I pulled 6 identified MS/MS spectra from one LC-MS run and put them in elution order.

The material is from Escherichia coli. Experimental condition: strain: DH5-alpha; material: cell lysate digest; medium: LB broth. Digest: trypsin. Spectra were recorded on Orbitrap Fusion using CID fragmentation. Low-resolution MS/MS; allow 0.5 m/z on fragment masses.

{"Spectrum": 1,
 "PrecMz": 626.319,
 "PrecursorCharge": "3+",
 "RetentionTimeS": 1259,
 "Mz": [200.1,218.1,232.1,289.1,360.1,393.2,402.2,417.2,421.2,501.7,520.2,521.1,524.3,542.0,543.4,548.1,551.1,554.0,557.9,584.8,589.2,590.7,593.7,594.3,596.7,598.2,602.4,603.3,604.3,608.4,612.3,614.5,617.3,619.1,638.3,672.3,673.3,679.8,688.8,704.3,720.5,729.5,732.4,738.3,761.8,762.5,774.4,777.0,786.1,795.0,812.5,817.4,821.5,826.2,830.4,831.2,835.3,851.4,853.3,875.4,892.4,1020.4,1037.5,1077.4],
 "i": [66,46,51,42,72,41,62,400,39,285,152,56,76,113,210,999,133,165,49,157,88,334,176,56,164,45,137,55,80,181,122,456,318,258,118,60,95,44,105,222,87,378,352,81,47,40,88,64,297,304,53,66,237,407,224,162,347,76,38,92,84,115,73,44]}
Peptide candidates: {"[TMT6plex]-ANDAAGDGTTTATVLAQA": "90%"}
PTMs: a TMT 6/10/11-plex tag on the N-terminus
Formula: C74[13C]4H130N21[15N]O31
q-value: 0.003
Fragment matches: y2-18 = 200.1 | y2 = 218.1 | y3 = 289.1 | y4 = 402.2 | b9^2 = 501.7 | b10-18^2 = 543.4 | y6 = 602.4 | y6 iso1 = 603.3 | b12^2 = 638.3 | b5 = 672.3 | y7 = 673.3 | b13^2 = 688.8 | b6 = 729.5 | b14^2 = 738.3 | y8 = 774.4 | b15-18^2 = 786.1 | b15^2 = 795.0 | b16-18^2 = 821.5 | b16^2 = 830.4 | y9 = 875.4

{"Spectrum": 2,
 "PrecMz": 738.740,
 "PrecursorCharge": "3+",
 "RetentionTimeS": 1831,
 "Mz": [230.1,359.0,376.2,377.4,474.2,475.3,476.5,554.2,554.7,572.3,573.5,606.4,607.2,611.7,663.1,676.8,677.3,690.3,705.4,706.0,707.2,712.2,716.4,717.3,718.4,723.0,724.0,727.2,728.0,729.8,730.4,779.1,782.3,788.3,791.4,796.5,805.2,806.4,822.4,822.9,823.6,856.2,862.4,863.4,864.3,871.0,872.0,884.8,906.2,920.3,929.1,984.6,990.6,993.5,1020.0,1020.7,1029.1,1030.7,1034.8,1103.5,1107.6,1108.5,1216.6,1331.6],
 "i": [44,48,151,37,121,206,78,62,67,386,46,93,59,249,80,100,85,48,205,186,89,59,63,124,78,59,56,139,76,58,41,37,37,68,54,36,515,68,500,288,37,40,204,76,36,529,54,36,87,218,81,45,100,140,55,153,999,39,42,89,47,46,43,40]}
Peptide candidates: {"[TMT6plex]-EDK[TMT6plex]FENMGAQMVK[TMT6plex]": "99%"}
PTMs: a TMT 6/10/11-plex tag on the N-terminus, a TMT 6/10/11-plex tag on K3 and a TMT 6/10/11-plex tag on K13
Formula: C88[13C]12H163N20[15N]3O28S2
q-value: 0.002
Fragment matches: y1 = 376.2 | y1 iso1 = 377.4 | b2 = 474.2 | y2 = 475.3 | y3 = 606.4 | b6^2 = 611.7 | b7^2 = 676.8 | b8^2 = 705.4 | y4-18 = 716.4 | y4-17 = 717.3 | b10^2 or y5 = 805.2 | y6 = 862.4 | y6 iso1 = 863.4 | y11^2 = 871.0 | y7 = 993.5

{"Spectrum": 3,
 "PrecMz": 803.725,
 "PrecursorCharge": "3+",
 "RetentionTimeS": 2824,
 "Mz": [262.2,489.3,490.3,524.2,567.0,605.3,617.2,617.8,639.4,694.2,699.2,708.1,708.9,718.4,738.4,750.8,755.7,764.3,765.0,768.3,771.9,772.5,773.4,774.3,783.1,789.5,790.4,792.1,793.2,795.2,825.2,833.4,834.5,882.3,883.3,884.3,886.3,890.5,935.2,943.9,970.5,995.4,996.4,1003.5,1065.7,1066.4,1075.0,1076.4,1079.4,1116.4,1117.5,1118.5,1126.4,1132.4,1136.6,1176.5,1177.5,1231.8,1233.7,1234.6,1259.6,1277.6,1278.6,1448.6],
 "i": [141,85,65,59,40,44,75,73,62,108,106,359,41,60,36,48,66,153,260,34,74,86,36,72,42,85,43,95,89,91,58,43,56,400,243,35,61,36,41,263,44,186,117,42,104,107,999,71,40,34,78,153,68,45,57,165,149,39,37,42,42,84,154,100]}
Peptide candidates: {"[TMT6plex]-FEVLATNGDTHLGGEDFDSR": "99%"}
PTMs: a TMT 6/10/11-plex tag on the N-terminus
Formula: C101[13C]4H158N27[15N]O37
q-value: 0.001
Fragment matches: y2 = 262.2 | y4 = 524.2 | y10^2 = 567.0 | b3 = 605.3 | y11^2 = 617.2 | y13-18^2 = 694.2 | b11^2 = 708.1 | b4 = 718.4 | b12^2 = 764.3 | y6 = 768.3 | b5 = 789.5 | b5 iso1 = 790.4 | y7 = 825.2 | y8 = 882.3 | y8 iso1 = 883.3 | b6 = 890.5 | y9 = 995.4 | y9 iso1 = 996.4 | b18-18^2 = 1065.7 | b18^2 = 1075.0 | b19^2 = 1118.5 | y10 = 1132.4 | b9 = 1176.5 | b9 iso1 = 1177.5 | b10-18 = 1259.6 | b10 = 1277.6

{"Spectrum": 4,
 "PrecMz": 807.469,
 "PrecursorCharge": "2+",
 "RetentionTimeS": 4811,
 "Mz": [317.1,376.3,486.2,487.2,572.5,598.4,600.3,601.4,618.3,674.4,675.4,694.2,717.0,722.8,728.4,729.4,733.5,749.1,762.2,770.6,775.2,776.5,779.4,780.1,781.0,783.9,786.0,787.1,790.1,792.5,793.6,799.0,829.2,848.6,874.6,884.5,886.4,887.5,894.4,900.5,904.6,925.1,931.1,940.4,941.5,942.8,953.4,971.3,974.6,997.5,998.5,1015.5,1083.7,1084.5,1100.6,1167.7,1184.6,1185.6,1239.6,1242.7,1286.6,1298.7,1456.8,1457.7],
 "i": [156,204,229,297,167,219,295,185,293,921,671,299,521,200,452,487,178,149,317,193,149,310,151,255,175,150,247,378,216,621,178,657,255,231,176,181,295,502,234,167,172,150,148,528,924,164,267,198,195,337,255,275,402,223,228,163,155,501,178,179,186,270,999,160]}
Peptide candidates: {"[TMT6plex]-SIGIQPDILIC[Carbamidomethyl]R": "98%"}
PTMs: a TMT 6/10/11-plex tag on the N-terminus and carbamidomethylation on C11
Formula: C68[13C]4H125N18[15N]O20S
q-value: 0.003
Fragment matches: b1 = 317.1 | b3 = 487.2 | b4 = 600.3 | y5 = 674.4 | b5 = 728.4 | y7 = 886.4 | b7 = 940.4 | y8-17 = 997.5 | y8-17 iso1 = 998.5 | y10 = 1184.6

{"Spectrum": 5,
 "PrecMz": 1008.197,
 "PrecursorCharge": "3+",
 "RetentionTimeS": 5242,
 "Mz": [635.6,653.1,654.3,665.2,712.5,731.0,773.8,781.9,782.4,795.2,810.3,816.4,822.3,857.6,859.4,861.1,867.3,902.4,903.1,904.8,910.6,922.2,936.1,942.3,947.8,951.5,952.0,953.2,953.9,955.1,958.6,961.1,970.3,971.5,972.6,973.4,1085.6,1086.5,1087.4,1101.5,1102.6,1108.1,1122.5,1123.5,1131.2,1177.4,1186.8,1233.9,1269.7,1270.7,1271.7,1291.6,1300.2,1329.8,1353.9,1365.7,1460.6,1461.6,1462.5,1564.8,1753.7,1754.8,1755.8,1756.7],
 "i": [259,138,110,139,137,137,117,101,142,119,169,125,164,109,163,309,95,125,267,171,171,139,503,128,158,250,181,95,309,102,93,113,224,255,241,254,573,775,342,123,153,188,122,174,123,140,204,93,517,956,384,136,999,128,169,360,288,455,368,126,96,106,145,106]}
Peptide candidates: {"[TMT6plex]-LQVAAGMANPSPPVGPALGQQGVNIMEF": "90%"}
PTMs: a TMT 6/10/11-plex tag on the N-terminus
Formula: C131[13C]4H217N34[15N]O39S2
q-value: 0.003
Fragment matches: y5 = 653.1 | b5 = 712.5 | b14^2 = 781.9 | b15^2 = 810.3 | b16^2 = 859.4 | b18^2 = 951.5 | b8 = 971.5 | b9 = 1085.6 | y10 = 1122.5 | b11 = 1269.7 | y14 = 1460.6 | y17 = 1753.7 | y17 iso1 = 1754.8

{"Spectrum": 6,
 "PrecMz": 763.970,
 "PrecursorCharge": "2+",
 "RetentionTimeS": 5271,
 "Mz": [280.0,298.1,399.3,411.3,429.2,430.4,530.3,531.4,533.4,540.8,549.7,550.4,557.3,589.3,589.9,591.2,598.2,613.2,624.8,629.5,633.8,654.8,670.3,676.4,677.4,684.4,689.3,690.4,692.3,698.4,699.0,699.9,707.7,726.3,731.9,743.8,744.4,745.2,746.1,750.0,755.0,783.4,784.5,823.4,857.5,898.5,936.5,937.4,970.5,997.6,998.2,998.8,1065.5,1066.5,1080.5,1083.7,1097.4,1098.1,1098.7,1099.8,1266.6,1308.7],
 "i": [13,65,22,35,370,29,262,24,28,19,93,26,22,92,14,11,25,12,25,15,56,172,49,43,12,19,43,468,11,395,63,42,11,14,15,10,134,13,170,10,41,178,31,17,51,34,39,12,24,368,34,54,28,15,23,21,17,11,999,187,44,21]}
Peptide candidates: {"[TMT6plex]-DVLLLDVTPLSL": "99%"}
PTMs: a TMT 6/10/11-plex tag on the N-terminus
Formula: C68[13C]4H124N13[15N]O21
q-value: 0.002
Fragment matches: y4-18 = 411.3 | y4 = 429.2 | y4 iso1 = 430.4 | y5 = 530.3 | y5 iso1 = 531.4 | b3 = 557.3 | b4 = 670.3 | y7 = 744.4 | y7 iso1 = 745.2 | precursor-18^2 = 755.0 | b5 = 783.4 | b5 iso1 = 784.5 | y8 = 857.5 | b6 = 898.5 | y9 = 970.5 | b7 = 997.6 | y10-18 = 1065.5 | y10-18 iso1 = 1066.5 | y10 = 1083.7 | b8 = 1098.7 | b8 iso1 = 1099.8 | b10 = 1308.7